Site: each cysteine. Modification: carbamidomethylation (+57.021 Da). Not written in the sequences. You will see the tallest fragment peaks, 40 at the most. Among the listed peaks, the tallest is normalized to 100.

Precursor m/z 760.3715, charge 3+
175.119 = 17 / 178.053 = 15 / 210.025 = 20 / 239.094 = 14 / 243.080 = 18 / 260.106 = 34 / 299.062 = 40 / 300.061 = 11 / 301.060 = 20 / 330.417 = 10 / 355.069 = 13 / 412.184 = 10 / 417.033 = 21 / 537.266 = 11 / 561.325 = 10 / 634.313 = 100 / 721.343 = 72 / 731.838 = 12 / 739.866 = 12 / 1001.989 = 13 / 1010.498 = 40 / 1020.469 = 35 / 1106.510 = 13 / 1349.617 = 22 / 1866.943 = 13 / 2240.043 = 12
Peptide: MQNDSILKSELGNQSPSTSSR, 90%
Elemental formula: C91H155N29O37S | Share of listed intensity explained: 60% | Source protein: Torsin-1A-interacting protein 1 (TOR1AIP1, Q5JTV8) | Protein's organism: Homo sapiens | Measured neutral mass: 2278.093 Da | Residues the ladder does not order: M1-Q2, N3-K8, S9-L11, G12-Q14, S17-S20
Explained peaks:
175.119,y1
243.080,b2-NH3
260.106,b2
537.266,y5
634.313,y6
721.343,y7
1001.989,y19-NH3++
1010.498,y19++
1020.469,y10
1349.617,y13

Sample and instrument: Species in the dataset: Homo sapiens and Mus musculus. Digested with trypsin. Note that the instrument was Q Exactive.